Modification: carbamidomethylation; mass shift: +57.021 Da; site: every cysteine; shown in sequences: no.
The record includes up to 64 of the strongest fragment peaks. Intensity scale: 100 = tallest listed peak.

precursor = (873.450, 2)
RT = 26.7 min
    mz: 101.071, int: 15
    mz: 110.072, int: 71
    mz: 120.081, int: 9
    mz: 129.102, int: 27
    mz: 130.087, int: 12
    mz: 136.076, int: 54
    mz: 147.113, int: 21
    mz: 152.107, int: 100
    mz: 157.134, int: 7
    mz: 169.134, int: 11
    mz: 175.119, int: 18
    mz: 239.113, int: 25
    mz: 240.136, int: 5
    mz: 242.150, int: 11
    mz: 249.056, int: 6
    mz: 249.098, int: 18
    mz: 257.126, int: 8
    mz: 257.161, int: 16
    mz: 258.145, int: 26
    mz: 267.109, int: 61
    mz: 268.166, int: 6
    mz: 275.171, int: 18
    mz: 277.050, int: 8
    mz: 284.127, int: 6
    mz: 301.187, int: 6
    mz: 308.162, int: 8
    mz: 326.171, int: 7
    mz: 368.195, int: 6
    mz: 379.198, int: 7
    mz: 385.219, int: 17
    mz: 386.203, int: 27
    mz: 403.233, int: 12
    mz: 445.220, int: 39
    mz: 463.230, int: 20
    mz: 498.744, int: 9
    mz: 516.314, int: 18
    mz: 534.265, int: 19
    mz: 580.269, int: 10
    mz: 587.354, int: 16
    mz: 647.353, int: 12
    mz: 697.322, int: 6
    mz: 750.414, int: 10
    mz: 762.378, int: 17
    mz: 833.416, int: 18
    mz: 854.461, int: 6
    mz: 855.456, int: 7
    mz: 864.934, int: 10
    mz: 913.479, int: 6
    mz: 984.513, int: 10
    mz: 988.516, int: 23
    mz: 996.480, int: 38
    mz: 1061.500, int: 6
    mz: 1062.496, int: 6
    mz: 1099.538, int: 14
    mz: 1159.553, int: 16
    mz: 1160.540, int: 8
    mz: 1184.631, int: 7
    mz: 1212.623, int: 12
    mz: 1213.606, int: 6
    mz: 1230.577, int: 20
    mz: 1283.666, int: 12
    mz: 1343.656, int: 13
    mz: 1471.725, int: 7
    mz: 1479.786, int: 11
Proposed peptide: HEK(cr)ALDAYYALQQK
Estimated probability: 99%
Modified residues: crotonylation on K3
Intensity explained: 76%
Bonds covered: 12 of 13
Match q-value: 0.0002
Fragment annotation: 101.071 = immonium Q, 110.072 = immonium H, 129.102 = y1-H2O, 130.087 = y1-NH3, 136.076 = immonium Y, 147.113 = y1, 239.113 = a2, 242.150 = internal LQ, 249.098 = b2-H2O, 257.126 = internal QQ, 257.161 = y2-H2O, 258.145 = y2-NH3, 267.109 = b2, 268.166 = internal K(cr)A, 275.171 = y2, 308.162 = internal EK(cr)-H2O, 326.171 = internal EK(cr), 385.219 = y3-H2O, 386.203 = y3-NH3, 403.233 = y3, 445.220 = b3-H2O, 463.230 = b3, 498.744 = b8++, 516.314 = y4, 534.265 = b4, 580.269 = b9++, 587.354 = y5, 647.353 = b5, 750.414 = y6, 762.378 = b6, 833.416 = b7, 864.934 = p-NH3++, 913.479 = y7, 984.513 = y8, 996.480 = b8, 1099.538 = y9, 1159.553 = b9, 1212.623 = y10, 1230.577 = b10, 1283.666 = y11, 1343.656 = b11, 1471.725 = b12, 1479.786 = y12

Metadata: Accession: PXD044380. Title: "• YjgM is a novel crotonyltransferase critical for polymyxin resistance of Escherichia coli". The sample originates from Escherichia coli. Sample conditions: material: whole-cell protein; genotype: wild type; extract: crotonyl-lysine peptide enrichment. The proteins underwent trypsin digestion. MS instrument: Q Exactive | fragmentation: HCD.